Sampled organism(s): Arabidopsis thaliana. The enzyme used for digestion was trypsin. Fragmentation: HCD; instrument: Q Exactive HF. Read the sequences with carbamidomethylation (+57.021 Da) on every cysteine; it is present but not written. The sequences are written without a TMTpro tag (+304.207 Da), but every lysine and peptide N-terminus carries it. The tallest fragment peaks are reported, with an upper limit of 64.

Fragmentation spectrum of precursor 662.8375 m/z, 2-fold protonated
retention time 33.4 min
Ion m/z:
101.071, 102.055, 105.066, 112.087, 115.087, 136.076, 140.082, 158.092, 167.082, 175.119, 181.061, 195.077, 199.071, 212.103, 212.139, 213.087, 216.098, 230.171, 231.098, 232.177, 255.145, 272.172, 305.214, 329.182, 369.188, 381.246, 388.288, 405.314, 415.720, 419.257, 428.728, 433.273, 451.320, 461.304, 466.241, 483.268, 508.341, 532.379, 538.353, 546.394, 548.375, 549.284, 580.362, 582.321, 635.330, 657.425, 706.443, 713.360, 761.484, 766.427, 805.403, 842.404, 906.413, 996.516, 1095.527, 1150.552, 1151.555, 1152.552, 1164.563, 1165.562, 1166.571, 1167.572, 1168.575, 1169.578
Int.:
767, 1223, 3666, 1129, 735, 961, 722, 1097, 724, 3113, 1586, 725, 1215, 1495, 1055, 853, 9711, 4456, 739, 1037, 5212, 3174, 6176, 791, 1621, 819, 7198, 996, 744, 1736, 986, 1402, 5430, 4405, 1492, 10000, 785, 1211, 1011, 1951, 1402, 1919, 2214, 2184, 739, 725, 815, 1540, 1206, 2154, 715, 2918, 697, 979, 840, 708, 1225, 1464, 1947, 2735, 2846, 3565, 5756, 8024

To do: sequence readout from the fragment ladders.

The precursor at m/z 662.8375, charge 2+, has a neutral mass of 1323.660 Da.

y-ion series, C-terminus onward, starting at 19.018 (water plus a proton):
y1 175.119: +156.101 = R
y2 272.172: +97.053 = P
y4 483.268: +211.096 = perhaps N + P (order unknown)
y ion 906.413: +423.145 = a gap that this step does not resolve
From the end of the y ladder to the whole peptide (MH+): 418.25 = N with the terminal +304.21

b series, read from the N-terminus, starting from a proton (1.007):
b1 419.257: +418.250 = N with the terminal +304.21
b2 582.321: +163.064 = Y
b3 713.360: +131.039 = M
b4 842.404: +129.044 = E
b ion 1150.552: +308.148 = a gap that this step does not resolve
Step from the final b ion to the whole peptide (MH+ - H2O): 156.11 = R

These singly charged ions give only part of the sequence: NYME(211.096 Da)PR.

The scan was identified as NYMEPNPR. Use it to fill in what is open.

211.096: PN, 211.096 by calculation
Peptide mass: 1323.657 Da (calculated).

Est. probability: 99%
Fragment annotation: 102.055: immonium E, 112.087: immonium R-NH3, 136.076: immonium Y, 158.092: y1-NH3+, 175.119: y1+, 255.145: y2-NH3+, 272.172: y2+, 305.214: cleaved tag, 369.188: y3-NH3+, 419.257: b1+, 466.241: y4-NH3+, 483.268: y4+, 582.321: b2+, 713.360: b3+, 842.404: b4+, 906.413: y7+, 1150.552: b7+